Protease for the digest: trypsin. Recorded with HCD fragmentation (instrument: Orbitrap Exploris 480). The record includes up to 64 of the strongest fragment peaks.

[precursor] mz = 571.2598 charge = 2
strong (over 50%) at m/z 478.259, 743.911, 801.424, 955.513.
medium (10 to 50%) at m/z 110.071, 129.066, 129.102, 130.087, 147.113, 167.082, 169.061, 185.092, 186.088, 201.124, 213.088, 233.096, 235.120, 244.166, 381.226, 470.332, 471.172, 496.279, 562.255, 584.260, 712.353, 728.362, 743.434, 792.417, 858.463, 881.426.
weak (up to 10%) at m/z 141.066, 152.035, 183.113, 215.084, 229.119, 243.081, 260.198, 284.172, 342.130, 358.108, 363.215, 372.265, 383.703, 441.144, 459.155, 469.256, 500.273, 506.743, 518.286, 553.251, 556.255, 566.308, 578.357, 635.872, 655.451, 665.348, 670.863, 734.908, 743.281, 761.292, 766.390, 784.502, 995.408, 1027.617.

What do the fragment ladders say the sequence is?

The neutral mass is 1140.505 Da for the 2+ precursor at m/z 571.2598.

From the C-terminus, the y series, with water plus one proton (19.018) as its origin:
y1 147.113: +128.095 = K
y2 284.172: +137.059 = H
y3 381.226: +97.054 = P
y4 518.286: +137.060 = H
y5 665.348: +147.062 = F
y6 766.390: +101.042 = T
y7 881.426: +115.036 = D
Between the last y ion and the whole peptide (MH+): 260.09 = a gap (could be E + M, in either order)

b ions: N-terminus first, starting mass one proton (1.007):
b ion 761.292: +760.285 = a stretch of undetermined residues
b ion 995.408: +234.116 = a gap (could be A + Y, or F + S, or H + P, in either order)
Gap between the last b ion and the whole peptide (MH+, less water): 128.09 = K

So far the sequence reads {260.09}DTFHPHK, with masses in place of the unread parts.

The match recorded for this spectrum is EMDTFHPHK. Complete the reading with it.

EM accounts for the 260.09 gap (calc. 260.083).
Calculated mass 1140.502 Da; observed 1140.505 Da.

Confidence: 0.99
Annotation: y1 (147.113); y2 (284.172); y3 (381.226); y4 (518.286); y5 (665.348); y6 (766.390); y6^2 (383.703); y7 (881.426); y8^2 (506.743); b6 (761.292); b8 (995.408); y1-H2O (129.102); y1-NH3 (130.087); y3-H2O (363.215); y4-H2O (500.273); b2-H2O (243.081); b3-H2O (358.108); b4-H2O (459.155); b6-H2O (743.281); a2 (233.096); prec-H2O^2 (562.255); imm. H (110.071)